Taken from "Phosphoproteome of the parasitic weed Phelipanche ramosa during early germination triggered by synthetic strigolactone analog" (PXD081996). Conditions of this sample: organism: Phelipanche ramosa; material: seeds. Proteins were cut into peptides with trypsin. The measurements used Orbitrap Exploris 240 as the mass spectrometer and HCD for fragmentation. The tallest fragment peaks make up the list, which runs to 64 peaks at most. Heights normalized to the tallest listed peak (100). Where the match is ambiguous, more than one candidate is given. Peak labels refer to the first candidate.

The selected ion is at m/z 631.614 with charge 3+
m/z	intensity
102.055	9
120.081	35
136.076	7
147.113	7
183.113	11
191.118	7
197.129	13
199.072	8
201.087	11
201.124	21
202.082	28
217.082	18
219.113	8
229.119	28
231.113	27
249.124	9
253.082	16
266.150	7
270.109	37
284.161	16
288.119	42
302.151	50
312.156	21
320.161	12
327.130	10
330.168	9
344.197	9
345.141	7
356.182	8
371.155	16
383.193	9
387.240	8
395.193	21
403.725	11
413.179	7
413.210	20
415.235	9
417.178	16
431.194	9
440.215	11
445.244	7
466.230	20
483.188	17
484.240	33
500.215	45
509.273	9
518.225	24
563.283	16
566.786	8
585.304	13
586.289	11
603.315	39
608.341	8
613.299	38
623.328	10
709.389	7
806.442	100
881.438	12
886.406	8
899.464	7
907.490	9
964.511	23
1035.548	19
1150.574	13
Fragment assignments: y1 +K at 147.113 | y4 +GFD at 466.230 | y5 +P at 563.283 | y8 +EGH at 886.406 | b2 +SN at 202.082 | y9-H2O²⁺ at 484.240 | E immonium at 102.055 | F immonium at 120.081
Candidate peptides: {"SNLSEFDDVEGHPGFDK": "90%"}
Modified residues: none
Theoretical neutral mass: 1891.8224 Da
Explained intensity: 14%
Observed mass: 1891.820 Da
Order not shown by the fragments: S1-N2, L3-V9, E10-H12, G14-D16